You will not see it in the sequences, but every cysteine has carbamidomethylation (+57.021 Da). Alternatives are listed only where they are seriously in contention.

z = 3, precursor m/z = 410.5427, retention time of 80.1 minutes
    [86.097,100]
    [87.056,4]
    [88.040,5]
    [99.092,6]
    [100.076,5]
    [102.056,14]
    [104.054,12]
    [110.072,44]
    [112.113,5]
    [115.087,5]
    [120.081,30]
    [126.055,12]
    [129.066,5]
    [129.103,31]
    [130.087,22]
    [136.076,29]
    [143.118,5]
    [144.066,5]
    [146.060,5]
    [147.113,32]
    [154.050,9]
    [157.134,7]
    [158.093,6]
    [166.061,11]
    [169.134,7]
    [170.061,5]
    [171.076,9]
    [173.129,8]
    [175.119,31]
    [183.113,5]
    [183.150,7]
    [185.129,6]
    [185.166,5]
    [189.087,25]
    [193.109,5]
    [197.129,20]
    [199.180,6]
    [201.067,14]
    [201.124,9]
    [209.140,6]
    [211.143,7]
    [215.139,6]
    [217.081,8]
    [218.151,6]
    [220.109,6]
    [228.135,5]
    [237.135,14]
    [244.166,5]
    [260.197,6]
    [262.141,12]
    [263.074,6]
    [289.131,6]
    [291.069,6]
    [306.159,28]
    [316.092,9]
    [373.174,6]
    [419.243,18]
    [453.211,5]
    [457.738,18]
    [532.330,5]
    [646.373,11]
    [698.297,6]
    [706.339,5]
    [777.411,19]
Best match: SEVHMNLIMR - 0.99
Theoretical neutral mass: 1228.6056 Da
Matched intensity: 48%
Backbone bonds with an ion: 8 of 9
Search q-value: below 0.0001
Organism: Caenorhabditis elegans
Precursor neutral mass: 1228.606 Da
Stretches of unproven order: S1-E2
Fragment annotation: 86.097 is immonium L/I; 87.056 is immonium N; 102.056 is immonium E; 104.054 is immonium M; 110.072 is immonium H; 158.093 is y1-NH3; 175.119 is y1; 189.087 is a2; 209.140 is internal VH-CO; 217.081 is b2; 228.135 is internal NL; 237.135 is internal VH; 289.131 is y2-NH3; 306.159 is y2; 419.243 is y3; 453.211 is b4; 457.738 is y7²⁺; 532.330 is y4; 646.373 is y5; 698.297 is b6; 777.411 is y6

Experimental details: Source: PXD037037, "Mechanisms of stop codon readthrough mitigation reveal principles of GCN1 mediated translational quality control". Organisms in this study: Caenorhabditis elegans and Homo sapiens. The protein sample was treated with trypsin for digestion. Instrument = Q Exactive HF; fragmentation = HCD.